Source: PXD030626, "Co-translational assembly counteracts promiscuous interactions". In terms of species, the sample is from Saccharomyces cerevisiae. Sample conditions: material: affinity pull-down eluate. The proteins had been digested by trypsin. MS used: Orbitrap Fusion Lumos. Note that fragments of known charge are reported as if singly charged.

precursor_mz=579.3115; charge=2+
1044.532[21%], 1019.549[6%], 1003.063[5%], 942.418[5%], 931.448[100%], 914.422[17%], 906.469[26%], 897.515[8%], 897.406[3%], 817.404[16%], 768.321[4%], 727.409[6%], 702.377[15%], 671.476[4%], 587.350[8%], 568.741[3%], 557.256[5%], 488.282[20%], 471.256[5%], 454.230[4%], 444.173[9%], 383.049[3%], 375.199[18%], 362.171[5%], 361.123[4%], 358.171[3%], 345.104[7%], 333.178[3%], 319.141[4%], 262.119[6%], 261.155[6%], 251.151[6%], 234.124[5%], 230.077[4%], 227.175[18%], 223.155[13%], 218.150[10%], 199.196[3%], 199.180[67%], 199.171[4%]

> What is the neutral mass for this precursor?
Neutral mass = 2 × (m/z − 1.00728) = 1156.608 Da.

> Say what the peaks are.
199.180 (a2), 227.175 (b2), 230.077 (internal ND), 261.155 (y2), 345.104 (internal NDD), 358.171 (y3-NH3), 375.199 (y3), 444.173 (internal NDDV), 471.256 (y4-NH3), 488.282 (y4), 587.350 (y5), 702.377 (y6), 817.404 (y7), 914.422 (y8-NH3), 931.448 (y8), 1044.532 (y9)

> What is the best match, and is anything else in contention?
LLNDDVLNNK (confidence 0.99)

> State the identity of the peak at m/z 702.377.
At m/z 702.377: y6, corresponding to the last 6 residues (DVLNNK), charge 1+.

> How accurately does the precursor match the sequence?
Computed m/z 579.3117, giving -0.3 ppm error.

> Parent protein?
Midasin (MDN1, Q12019), residues 2668 to 2677.